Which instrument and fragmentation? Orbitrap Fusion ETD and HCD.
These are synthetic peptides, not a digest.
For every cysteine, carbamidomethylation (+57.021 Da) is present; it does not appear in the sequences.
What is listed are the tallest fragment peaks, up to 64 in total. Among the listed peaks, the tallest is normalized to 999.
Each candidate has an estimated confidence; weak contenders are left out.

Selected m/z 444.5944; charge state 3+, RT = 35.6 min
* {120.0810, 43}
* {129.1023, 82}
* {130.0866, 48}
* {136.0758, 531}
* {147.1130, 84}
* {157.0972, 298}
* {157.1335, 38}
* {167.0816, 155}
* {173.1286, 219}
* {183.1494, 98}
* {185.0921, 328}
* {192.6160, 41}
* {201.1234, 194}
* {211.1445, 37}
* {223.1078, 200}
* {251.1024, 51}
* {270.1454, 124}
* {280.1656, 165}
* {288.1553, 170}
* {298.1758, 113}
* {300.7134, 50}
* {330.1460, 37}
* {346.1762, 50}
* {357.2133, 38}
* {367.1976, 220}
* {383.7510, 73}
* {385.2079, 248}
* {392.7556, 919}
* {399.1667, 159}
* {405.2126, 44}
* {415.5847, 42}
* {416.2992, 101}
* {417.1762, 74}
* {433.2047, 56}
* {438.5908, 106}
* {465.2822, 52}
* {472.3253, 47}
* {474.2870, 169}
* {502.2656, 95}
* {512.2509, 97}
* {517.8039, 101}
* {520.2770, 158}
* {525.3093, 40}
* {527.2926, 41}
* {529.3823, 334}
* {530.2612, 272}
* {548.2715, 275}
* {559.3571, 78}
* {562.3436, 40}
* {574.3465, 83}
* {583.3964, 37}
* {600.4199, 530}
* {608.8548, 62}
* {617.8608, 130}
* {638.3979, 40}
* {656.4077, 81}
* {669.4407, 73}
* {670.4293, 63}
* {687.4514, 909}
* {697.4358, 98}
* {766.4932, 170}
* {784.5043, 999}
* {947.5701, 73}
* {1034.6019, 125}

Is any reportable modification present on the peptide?
No, there is none to report.

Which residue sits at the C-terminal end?
Lysine (K)

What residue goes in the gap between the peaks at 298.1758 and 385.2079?
The interval measures 87.0321 and matches serine (S), residue mass 87.0320.

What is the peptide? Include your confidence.
PSLSYPSALRLK (0.99)

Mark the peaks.
147.1130 -> y1, 416.2992 -> y3, 529.3823 -> y4, 600.4199 -> y5, 300.7134 -> y5^2, 687.4514 -> y6, 784.5043 -> y7, 392.7556 -> y7^2, 947.5701 -> y8, 474.2870 -> y8^2, 1034.6019 -> y9, 517.8039 -> y9^2, 574.3465 -> y10^2, 617.8608 -> y11^2, 185.0921 -> b2, 298.1758 -> b3, 385.2079 -> b4, 548.2715 -> b5, 129.1023 -> y1-H2O, 130.0866 -> y1-NH3, 583.3964 -> y5-NH3, 669.4407 -> y6-H2O, 670.4293 -> y6-NH3, 766.4932 -> y7-H2O, 383.7510 -> y7-H2O^2, 465.2822 -> y8-H2O^2, 608.8548 -> y11-H2O^2, 167.0816 -> b2-H2O, 280.1656 -> b3-H2O, 367.1976 -> b4-H2O, 530.2612 -> b5-H2O, 157.0972 -> a2, 357.2133 -> a4, 520.2770 -> a5, 438.5908 -> p-H2O^3, 173.1286 -> int SL-CO, 201.1234 -> int SL, 223.1078 -> int SY-CO, 251.1024 -> int SY, 270.1454 -> int SLS-H2O, 288.1553 -> int SLS, 525.3093 -> int PSALR, 638.3979 -> int PSALRL, 136.0758 -> immonium Y

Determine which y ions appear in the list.
y1, y3, y4, y5, y6, y7, y8, y9, y10 and y11.

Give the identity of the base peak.
That's y7 at m/z 784.5043, in other words the last 7 residues (PSALRLK), charge 1+.

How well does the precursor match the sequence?
theoretical_mz=444.5942; error=+0.4 ppm.

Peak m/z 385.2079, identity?
Identity of m/z 385.2079: b4 - the first 4 residues (PSLS), charge 1+.